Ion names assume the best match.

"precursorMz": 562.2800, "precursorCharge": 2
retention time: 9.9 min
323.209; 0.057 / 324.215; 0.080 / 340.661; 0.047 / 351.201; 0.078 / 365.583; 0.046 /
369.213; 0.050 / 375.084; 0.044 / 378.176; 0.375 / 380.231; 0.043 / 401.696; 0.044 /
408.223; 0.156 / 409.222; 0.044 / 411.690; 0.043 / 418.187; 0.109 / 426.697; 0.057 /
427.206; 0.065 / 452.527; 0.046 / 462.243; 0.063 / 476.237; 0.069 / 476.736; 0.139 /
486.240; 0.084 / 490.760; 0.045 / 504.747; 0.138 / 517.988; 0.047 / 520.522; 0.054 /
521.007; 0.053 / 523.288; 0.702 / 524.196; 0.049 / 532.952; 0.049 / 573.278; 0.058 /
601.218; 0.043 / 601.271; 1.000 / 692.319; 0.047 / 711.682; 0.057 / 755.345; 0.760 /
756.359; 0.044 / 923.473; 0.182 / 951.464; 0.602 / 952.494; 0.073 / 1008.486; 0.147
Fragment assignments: 340.661 is b7-H2O++; 351.201 is y4-H2O; 369.213 is y4; 378.176 is b8++; 408.223 is int. PGPVG; 418.187 is b9-NH3++; 476.237 is b10++; 504.747 is b11++; 523.288 is y6; 573.278 is a6; 601.271 is b6; 755.345 is b8; 923.473 is a10; 951.464 is b10; 1008.486 is b11
Suggested sequence: DGRSGQPGPVGP - strong
Modifications: none; Chemical formula: C46H74N16O17; Precursor mass error: +3.3 ppm; Explained intensity: 76%; From protein: Collagen alpha-2(I) chain (Col1a2, Q01149)

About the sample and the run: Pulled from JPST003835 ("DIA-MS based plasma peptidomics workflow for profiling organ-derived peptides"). Material from Mus musculus was analysed. Recorded for this sample: material: plasma; extract: endogenous peptide extract. Digestion protocol: none (no protease). Spectra were acquired on timsTOF HT.